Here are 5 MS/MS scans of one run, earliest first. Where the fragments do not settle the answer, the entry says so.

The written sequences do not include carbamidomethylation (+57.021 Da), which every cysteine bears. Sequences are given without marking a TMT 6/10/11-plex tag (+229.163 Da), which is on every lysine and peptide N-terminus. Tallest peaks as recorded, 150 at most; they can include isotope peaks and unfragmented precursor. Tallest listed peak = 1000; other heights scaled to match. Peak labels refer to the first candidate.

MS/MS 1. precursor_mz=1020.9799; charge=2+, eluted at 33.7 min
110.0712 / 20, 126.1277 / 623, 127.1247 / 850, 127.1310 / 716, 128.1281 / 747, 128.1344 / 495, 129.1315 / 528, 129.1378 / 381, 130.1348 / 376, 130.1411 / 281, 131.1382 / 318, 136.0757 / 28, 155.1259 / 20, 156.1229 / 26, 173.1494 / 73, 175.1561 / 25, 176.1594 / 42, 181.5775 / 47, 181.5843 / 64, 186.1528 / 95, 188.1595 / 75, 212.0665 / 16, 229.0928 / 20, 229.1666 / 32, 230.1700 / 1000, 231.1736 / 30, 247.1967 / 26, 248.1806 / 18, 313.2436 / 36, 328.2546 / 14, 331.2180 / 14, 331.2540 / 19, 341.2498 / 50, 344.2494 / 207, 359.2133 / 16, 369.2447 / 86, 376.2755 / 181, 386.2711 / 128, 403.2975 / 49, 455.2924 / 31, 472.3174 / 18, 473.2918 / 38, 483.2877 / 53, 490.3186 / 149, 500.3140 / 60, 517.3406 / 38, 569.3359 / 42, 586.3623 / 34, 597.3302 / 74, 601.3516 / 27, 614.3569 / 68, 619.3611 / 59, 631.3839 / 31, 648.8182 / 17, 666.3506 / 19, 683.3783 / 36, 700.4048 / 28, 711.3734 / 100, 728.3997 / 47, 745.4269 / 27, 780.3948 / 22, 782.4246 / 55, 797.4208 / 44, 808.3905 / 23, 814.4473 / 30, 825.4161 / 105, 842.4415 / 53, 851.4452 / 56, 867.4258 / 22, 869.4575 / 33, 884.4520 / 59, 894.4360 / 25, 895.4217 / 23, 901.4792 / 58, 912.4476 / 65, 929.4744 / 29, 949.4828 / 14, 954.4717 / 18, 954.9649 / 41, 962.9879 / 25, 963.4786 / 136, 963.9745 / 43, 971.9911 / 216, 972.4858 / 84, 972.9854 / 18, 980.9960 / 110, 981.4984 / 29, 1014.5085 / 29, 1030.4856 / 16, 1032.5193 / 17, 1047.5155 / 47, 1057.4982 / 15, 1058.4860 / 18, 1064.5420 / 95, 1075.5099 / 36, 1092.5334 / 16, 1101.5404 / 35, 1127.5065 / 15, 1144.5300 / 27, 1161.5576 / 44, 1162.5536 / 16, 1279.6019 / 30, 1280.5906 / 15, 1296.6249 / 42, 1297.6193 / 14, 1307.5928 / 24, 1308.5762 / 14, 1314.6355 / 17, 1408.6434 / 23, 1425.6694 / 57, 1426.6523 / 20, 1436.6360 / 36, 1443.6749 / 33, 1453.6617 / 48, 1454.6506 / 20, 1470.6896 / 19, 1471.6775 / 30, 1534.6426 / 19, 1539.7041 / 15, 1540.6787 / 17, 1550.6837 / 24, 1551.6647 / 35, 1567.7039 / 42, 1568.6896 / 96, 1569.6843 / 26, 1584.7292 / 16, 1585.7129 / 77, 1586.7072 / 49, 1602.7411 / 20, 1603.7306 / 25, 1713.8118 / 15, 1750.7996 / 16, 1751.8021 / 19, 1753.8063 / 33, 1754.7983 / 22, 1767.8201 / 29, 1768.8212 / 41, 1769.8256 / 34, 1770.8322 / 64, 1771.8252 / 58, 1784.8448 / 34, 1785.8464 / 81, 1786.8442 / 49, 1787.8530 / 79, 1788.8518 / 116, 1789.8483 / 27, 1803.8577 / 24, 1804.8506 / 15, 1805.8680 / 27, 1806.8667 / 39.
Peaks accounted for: tag reporter = 126.1277, tag reporter = 127.1247, tag reporter = 127.1310, tag reporter = 128.1281, tag reporter = 128.1344, tag reporter = 129.1315, tag reporter = 129.1378, tag reporter = 130.1348, tag reporter = 130.1411, tag reporter = 131.1382, imm. Y = 136.0757, tag ion = 230.1700, tag ion isotope = 231.1736, y1 = 376.2755, b1 = 386.2711, a2 = 472.3174, y2-NH3 = 473.2918, b2-NH3 = 483.2877, y2 = 490.3186, b2 = 500.3140, a3 = 586.3623, b3-NH3 = 597.3302, y3-H2O = 601.3516, b3 = 614.3569, y3 = 619.3611, a4 = 700.4048, b4-NH3 = 711.3734, b4 = 728.3997, y4 = 782.4246, a5 = 814.4473, b5-NH3 = 825.4161, b5 = 842.4415, y5-H3PO4 = 851.4452, a6 = 901.4792, b6-NH3 = 912.4476, b6 = 929.4744, prec-H3PO4^2 = 971.9911, prec-H3PO4^2 isotope = 972.4858, prec-H3PO4^2 2nd isotope = 972.9854, y6-H3PO4 = 1014.5085, a7 = 1064.5420, b7-NH3 = 1075.5099, b7 = 1092.5334, y7-H3PO4 = 1101.5404, b8-H3PO4 = 1161.5576, b8-H3PO4 isotope = 1162.5536, y10-H3PO4 = 1443.6749, b10-H3PO4 = 1453.6617, b11-H3PO4 = 1567.7039
Ranked matches:
#1 RNNNNSYS(+79.97)YENK (near certain)
Elemental formula: C77[13C]8H132N23[15N]2O31P
Protein: Uncharacterized protein (PF3D7_1117900, Q8III9)

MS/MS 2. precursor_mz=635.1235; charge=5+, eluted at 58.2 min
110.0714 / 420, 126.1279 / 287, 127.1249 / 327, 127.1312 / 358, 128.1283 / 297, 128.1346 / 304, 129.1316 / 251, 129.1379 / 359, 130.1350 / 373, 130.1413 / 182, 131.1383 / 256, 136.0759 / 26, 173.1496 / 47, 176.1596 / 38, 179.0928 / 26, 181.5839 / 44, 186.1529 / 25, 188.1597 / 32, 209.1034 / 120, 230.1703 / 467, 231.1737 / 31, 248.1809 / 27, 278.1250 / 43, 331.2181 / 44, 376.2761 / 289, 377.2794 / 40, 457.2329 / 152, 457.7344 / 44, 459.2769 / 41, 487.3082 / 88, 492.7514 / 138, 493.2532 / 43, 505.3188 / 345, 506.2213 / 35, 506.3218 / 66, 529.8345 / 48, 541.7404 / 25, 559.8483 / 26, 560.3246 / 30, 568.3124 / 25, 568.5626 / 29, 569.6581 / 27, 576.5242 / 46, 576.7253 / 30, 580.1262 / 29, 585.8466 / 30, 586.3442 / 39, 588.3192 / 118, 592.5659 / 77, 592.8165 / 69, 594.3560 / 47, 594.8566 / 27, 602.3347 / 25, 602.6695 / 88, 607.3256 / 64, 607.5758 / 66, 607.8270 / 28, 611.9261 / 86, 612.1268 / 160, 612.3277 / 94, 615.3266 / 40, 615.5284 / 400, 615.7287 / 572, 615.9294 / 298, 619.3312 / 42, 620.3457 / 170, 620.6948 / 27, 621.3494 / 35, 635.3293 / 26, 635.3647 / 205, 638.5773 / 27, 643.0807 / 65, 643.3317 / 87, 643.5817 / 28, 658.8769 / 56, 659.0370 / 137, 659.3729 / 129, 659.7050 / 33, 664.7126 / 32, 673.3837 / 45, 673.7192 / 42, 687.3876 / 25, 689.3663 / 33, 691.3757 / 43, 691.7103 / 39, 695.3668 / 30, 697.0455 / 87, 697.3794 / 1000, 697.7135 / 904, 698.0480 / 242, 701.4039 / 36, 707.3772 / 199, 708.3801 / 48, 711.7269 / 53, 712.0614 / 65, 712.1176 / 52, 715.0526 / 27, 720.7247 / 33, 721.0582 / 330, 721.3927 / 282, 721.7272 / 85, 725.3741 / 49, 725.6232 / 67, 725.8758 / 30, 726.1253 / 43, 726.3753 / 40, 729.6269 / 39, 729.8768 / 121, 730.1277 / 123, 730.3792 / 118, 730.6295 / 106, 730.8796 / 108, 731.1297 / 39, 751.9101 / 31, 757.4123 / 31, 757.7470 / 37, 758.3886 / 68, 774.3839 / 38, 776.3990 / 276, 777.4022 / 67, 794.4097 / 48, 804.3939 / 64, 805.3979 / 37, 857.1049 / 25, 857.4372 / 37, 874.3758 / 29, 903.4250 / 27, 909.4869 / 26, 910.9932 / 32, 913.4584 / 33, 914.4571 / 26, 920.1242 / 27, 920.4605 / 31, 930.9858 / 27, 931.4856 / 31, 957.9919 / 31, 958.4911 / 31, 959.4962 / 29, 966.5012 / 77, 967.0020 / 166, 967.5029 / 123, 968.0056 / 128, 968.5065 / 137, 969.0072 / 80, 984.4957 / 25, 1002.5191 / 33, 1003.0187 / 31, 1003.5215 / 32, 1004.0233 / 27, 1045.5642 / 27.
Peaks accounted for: imm. H = 110.0714, tag reporter = 126.1279, tag reporter = 127.1249, tag reporter = 127.1312, tag reporter = 128.1283, tag reporter = 128.1346, tag reporter = 129.1316, tag reporter = 129.1379, tag reporter = 130.1350, tag reporter = 130.1413, tag reporter = 131.1383, AH internal = 209.1034, tag ion = 230.1703, tag ion isotope = 231.1737, b1 = 331.2181, y1 = 376.2761, y1 isotope = 377.2794, y6-H3PO4^2 = 457.2329, y6-H3PO4^2 isotope = 457.7344, b2 = 459.2769, y2-H2O = 487.3082, y7-H3PO4^2 = 492.7514, y7-H3PO4^2 isotope = 493.2532, y2 = 505.3188, y6^2 = 506.2213, y2 isotope = 506.3218, b5^2 = 529.8345, y7^2 = 541.7404, a3 = 560.3246, b6-NH3^2 = 585.8466, b6-NH3^2 isotope = 586.3442, b3 = 588.3192, b6^2 = 594.3560, b6^2 isotope = 594.8566, y3-H2O = 602.3347, prec-H3PO4^5 = 615.5284, prec-H3PO4^5 isotope = 615.7287, prec-H3PO4^5 2nd isotope = 615.9294, y3 = 620.3457, b10^3 = 620.6948, y3 isotope = 621.3494, b7^2 = 658.8769, b11^3 = 659.0370, b11^3 isotope = 659.3729, b11^3 2nd isotope = 659.7050, b8^2 = 687.3876, y4-H2O = 689.3663, b12^3 = 697.3794, b12^3 isotope = 697.7135, b12^3 2nd isotope = 698.0480, b4 = 701.4039, y4 = 707.3772, y4 isotope = 708.3801, b13^3 = 721.0582, b13^3 isotope = 721.3927, b13^3 2nd isotope = 721.7272, y5-H3PO4 = 776.3990, y5-H3PO4 isotope = 777.4022, y5 = 874.3758, y6-H3PO4 = 913.4584, y6-H3PO4 isotope = 914.4571, y7-H3PO4 = 984.4957, b12^2 = 1045.5642
Ranked matches:
#1 TQELKEEGKEDDAHS(+79.97)SDEK (very likely)
#2 TQELKEEGKEDDAHSS(+79.97)DEK (long shot)
Same sequence; the site is what is uncertain.
Elemental formula: C119[13C]16H220N29[15N]4O51P
Protein: Protein transport protein SEC7, putative (PF3D7_1442900, Q8IL42)

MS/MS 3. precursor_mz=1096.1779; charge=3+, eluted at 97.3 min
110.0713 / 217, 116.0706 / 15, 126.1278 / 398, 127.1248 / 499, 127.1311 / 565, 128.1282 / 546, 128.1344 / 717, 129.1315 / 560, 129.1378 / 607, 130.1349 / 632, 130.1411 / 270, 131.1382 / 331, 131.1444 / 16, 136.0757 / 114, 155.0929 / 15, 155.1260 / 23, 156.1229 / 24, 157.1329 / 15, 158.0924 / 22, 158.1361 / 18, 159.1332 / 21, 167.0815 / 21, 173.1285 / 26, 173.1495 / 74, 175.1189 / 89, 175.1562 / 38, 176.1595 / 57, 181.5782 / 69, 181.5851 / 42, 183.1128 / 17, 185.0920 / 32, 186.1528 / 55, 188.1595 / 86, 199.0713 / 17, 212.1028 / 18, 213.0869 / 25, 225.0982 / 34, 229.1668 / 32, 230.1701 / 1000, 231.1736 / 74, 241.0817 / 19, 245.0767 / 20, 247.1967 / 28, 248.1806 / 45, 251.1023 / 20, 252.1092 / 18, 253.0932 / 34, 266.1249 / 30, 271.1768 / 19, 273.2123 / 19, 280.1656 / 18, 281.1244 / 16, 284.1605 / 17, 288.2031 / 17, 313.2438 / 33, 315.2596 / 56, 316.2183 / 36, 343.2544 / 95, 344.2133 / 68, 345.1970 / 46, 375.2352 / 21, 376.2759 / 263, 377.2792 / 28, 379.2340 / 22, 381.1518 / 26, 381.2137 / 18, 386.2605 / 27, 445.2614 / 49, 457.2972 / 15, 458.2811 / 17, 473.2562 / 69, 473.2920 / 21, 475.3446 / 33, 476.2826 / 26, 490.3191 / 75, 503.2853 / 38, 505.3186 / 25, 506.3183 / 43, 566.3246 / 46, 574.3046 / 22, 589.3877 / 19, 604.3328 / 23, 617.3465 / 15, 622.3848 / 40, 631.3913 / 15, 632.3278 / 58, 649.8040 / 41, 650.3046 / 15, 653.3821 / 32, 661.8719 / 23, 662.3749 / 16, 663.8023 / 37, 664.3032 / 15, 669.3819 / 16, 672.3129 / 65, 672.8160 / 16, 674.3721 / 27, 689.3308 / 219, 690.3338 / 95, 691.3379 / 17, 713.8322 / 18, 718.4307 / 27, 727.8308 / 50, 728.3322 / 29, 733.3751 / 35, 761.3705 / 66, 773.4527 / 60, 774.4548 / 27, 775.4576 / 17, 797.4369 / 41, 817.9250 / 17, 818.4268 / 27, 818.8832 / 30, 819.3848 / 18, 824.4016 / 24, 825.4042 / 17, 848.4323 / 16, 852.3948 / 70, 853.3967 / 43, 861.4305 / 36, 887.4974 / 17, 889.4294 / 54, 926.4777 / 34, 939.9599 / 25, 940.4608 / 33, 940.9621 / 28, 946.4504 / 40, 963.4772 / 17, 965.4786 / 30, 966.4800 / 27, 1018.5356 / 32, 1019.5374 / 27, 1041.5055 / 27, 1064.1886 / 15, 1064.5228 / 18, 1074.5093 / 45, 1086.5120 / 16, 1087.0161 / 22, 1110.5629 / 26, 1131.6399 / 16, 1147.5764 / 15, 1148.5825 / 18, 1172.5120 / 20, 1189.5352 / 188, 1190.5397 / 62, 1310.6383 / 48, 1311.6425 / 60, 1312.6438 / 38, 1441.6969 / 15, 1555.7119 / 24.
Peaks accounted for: tag reporter = 126.1278, tag reporter = 127.1248, tag reporter = 127.1311, tag reporter = 128.1282, tag reporter = 128.1344, tag reporter = 129.1315, tag reporter = 129.1378, tag reporter = 130.1349, tag reporter = 130.1411, tag reporter = 131.1382, tag reporter = 131.1444, imm. Y = 136.0757, y1-NH3 = 158.0924, y1 = 175.1189, tag ion = 230.1701, tag ion isotope = 231.1736, y2-NH3 = 271.1768, y2 = 288.2031, a1 = 316.2183, b1 = 344.2133, y3 = 375.2352, a2 = 445.2614, b2 = 473.2562, y4 = 476.2826, b3 = 574.3046, b7^2 = 661.8719, b7^2 isotope = 662.3749, b4 = 689.3308, b4 isotope = 690.3338, b4 2nd isotope = 691.3379, y7 = 773.4527, y7 isotope = 774.4548, y7 2nd isotope = 775.4576, b10-H3PO4^2 = 817.9250, b10-H3PO4^2 isotope = 818.4268, a5 = 824.4016, a5 isotope = 825.4042, b5 = 852.3948, b5 isotope = 853.3967, y8 = 887.4974, b12-H3PO4^2 = 939.9599, b12-H3PO4^2 isotope = 940.4608, b12-H3PO4^2 2nd isotope = 940.9621, b6 = 965.4786, b6 isotope = 966.4800, y9 = 1018.5356, y9 isotope = 1019.5374, y10 = 1147.5764, y10 isotope = 1148.5825, y11 = 1310.6383, y11 isotope = 1311.6425, y11 2nd isotope = 1312.6438
Ranked matches:
#1 NETDYIKQS(+79.97)DEDYEMNPSITSLR (near certain)
Elemental formula: C131[13C]8H219N32[15N]2O53PS
Protein: Guanylate cyclase alpha (GCalpha, Q8IHY1)

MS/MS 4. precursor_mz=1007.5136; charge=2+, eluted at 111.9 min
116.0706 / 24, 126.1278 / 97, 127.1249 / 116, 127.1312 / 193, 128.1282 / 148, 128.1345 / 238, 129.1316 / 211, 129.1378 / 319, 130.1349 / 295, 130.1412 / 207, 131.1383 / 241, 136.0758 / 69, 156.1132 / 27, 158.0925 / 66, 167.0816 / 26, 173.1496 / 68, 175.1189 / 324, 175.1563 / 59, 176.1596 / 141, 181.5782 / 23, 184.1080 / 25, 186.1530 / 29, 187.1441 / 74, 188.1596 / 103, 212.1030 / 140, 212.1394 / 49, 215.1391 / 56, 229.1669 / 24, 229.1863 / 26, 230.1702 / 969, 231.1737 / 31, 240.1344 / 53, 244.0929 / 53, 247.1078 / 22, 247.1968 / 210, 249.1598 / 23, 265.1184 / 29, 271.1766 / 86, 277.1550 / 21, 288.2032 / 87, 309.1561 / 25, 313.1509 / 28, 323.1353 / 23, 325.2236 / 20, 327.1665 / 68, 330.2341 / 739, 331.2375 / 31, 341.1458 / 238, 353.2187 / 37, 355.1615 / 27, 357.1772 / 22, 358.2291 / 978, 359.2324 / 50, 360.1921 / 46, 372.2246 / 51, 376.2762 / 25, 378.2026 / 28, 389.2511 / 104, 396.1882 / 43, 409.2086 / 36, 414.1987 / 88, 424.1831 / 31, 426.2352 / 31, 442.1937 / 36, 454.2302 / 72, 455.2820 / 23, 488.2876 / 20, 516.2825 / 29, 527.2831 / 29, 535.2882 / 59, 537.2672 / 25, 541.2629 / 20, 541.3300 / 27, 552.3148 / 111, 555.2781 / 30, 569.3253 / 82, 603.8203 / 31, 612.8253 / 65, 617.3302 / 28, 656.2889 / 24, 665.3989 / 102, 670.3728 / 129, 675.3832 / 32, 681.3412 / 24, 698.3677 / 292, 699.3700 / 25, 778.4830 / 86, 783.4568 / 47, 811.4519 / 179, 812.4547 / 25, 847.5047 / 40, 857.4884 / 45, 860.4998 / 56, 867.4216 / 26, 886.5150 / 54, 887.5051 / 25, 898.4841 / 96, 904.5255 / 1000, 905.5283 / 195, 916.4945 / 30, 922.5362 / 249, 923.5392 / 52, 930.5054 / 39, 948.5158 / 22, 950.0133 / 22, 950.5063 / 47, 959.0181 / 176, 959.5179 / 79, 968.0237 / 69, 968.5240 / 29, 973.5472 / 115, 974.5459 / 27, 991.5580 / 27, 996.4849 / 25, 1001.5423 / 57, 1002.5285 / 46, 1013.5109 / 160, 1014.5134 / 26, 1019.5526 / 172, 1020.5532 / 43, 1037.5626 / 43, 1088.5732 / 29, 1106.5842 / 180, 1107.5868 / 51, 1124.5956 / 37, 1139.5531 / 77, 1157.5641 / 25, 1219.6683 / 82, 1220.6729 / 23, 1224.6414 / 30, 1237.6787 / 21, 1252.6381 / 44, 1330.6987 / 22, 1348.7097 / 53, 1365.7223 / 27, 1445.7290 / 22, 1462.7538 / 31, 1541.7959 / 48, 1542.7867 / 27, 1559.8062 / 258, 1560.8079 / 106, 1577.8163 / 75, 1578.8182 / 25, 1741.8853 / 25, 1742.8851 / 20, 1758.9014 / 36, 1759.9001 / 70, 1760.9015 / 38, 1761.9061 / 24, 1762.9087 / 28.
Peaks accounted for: tag reporter = 126.1278, tag reporter = 127.1249, tag reporter = 127.1312, tag reporter = 128.1282, tag reporter = 128.1345, tag reporter = 129.1316, tag reporter = 129.1378, tag reporter = 130.1349, tag reporter = 130.1412, tag reporter = 131.1383, imm. Y = 136.0758, y1-NH3 = 158.0925, y1 = 175.1189, PN-CO internal = 184.1080, TL-CO internal = 187.1441, PN internal = 212.1030, TL internal = 215.1391, tag ion = 230.1702, tag ion isotope = 231.1737, NE internal = 244.0929, YT-H2O internal = 247.1078, LY-CO internal = 249.1598, YT internal = 265.1184, y2-NH3 = 271.1766, LY internal = 277.1550, y2 = 288.2032, PNE-H2O internal = 323.1353, a1 = 330.2341, a1 isotope = 331.2375, PNE internal = 341.1458, NEI internal = 357.1772, b1 = 358.2291, b1 isotope = 359.2324, LYT-H2O internal = 360.1921, y3-NH3 = 372.2246, LYT internal = 378.2026, y3 = 389.2511, PNEI internal = 454.2302, b2 = 455.2820, y4-NH3 = 535.2882, a3 = 541.3300, y4 = 552.3148, b3 = 569.3253, y5 = 665.3989, a4 = 670.3728, b4-NH3 = 681.3412, b4 = 698.3677, b4 isotope = 699.3700, y6 = 778.4830, a5 = 783.4568, b5 = 811.4519, b5 isotope = 812.4547, y7-H2O = 847.5047, y8-H2O = 904.5255, y8-H2O isotope = 905.5283, y8 = 922.5362, y8 isotope = 923.5392, y9-NH3 = 1019.5526, y9-NH3 isotope = 1020.5532
Ranked matches:
#1 QPNEIS(+79.97)NGSILYTLR (likely)
#2 QPNEISNGS(+79.97)ILYTLR (long shot)
Same sequence; the site is what is uncertain.
Protein: Pv-fam-g protein (PF3D7_1455300, Q8IKS5)

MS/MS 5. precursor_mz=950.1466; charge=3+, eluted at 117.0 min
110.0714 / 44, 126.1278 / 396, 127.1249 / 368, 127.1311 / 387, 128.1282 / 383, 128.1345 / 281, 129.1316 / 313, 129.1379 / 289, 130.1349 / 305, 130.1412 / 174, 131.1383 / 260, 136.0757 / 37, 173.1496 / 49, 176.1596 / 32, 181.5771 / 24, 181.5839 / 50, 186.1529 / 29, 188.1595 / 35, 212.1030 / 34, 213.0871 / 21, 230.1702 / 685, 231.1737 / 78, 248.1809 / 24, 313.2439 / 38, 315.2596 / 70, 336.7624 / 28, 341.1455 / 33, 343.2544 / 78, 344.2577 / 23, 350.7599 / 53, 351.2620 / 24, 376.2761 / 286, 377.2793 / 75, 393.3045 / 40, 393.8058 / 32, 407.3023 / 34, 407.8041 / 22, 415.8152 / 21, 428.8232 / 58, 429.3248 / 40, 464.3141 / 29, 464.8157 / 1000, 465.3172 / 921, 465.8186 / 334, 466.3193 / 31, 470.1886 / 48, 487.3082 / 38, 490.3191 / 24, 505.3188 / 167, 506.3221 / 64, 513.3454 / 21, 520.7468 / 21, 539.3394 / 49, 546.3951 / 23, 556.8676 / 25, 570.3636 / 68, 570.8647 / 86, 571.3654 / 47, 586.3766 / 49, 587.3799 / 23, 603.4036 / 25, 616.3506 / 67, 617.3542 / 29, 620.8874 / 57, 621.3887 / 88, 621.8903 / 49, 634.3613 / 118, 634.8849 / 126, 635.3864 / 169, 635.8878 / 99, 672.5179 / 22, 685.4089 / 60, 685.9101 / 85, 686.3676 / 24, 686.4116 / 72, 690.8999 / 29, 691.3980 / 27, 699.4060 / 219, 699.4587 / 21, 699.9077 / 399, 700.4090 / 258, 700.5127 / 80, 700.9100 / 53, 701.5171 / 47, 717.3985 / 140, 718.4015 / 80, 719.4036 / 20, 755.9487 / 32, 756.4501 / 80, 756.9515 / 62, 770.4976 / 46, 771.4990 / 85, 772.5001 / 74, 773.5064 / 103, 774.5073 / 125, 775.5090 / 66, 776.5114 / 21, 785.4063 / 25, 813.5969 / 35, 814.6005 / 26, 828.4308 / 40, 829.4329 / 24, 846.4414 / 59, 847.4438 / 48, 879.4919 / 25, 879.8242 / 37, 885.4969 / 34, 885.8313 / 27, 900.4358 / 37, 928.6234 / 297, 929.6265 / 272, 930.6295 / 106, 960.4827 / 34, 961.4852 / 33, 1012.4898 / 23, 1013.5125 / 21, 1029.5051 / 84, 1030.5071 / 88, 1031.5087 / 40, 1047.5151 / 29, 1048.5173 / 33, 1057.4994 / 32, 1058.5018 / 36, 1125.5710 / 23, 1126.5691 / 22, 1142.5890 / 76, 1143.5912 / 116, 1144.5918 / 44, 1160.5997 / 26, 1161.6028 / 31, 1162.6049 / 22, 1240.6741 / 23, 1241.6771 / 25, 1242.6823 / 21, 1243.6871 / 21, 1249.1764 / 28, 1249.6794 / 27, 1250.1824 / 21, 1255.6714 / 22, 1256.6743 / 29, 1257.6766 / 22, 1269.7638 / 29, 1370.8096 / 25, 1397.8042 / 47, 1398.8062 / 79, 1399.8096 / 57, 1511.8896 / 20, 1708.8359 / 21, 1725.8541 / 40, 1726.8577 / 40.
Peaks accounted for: tag reporter = 126.1278, tag reporter = 127.1249, tag reporter = 127.1311, tag reporter = 128.1282, tag reporter = 128.1345, tag reporter = 129.1316, tag reporter = 129.1379, tag reporter = 130.1349, tag reporter = 130.1412, tag reporter = 131.1383, PN internal = 212.1030, DP internal = 213.0871, tag ion = 230.1702, tag ion isotope = 231.1737, a1 = 315.2596, PNE internal = 341.1455, b1 = 343.2544, b1 isotope = 344.2577, b2^2 = 350.7599, b2^2 isotope = 351.2620, y1 = 376.2761, y1 isotope = 377.2793, b3^2 = 407.3023, b3^2 isotope = 407.8041, b4^2 = 464.8157, b4^2 isotope = 465.3172, b4^2 2nd isotope = 465.8186, b4^2 3rd isotope = 466.3193, PNEE internal = 470.1886, y2-H2O = 487.3082, y2 = 505.3188, y2 isotope = 506.3221, b5^2 = 513.3454, b6^2 = 570.3636, b6^2 isotope = 570.8647, b6^2 2nd isotope = 571.3654, KLD internal = 586.3766, KLD internal isotope = 587.3799, y3-H2O = 616.3506, y3-H2O isotope = 617.3542, y3 = 634.3613, b7^2 = 634.8849, b7^2 isotope = 635.3864, b7^2 2nd isotope = 635.8878, a2 = 672.5179, b8-NH3^2 = 690.8999, b8-NH3^2 isotope = 691.3980, b8^2 = 699.4060, b2 = 700.5127, b2 isotope = 701.5171, y4-H3PO4 = 717.3985, y4-H3PO4 isotope = 718.4015, y4-H3PO4 2nd isotope = 719.4036, b9^2 = 755.9487, b3 = 813.5969, b3 isotope = 814.6005, y5-H3PO4 = 846.4414, y5-H3PO4 isotope = 847.4438, b4 = 928.6234, b4 isotope = 929.6265, b4 2nd isotope = 930.6295, y6-H3PO4 = 960.4827, y6-H3PO4 isotope = 961.4852, b8 = 1397.8042, b8 isotope = 1398.8062, b8 2nd isotope = 1399.8096
Ranked matches:
#1 IKLDPNEEILS(+79.97)NET(+79.97)EEK (near certain)
Elemental formula: C109[13C]12H203N24[15N]3O46P2
Protein: Protein GCN20 (PF3D7_1121700, Q8IIE9)

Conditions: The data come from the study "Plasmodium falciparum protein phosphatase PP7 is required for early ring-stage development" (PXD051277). Taxonomy: Plasmodium falciparum 3D7. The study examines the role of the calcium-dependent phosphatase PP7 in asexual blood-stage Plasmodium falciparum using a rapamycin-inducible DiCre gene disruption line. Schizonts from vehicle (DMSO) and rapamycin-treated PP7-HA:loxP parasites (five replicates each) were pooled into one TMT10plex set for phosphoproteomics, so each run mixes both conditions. Digestion: trypsin. MS instrument: Orbitrap Eclipse | fragmentation: HCD.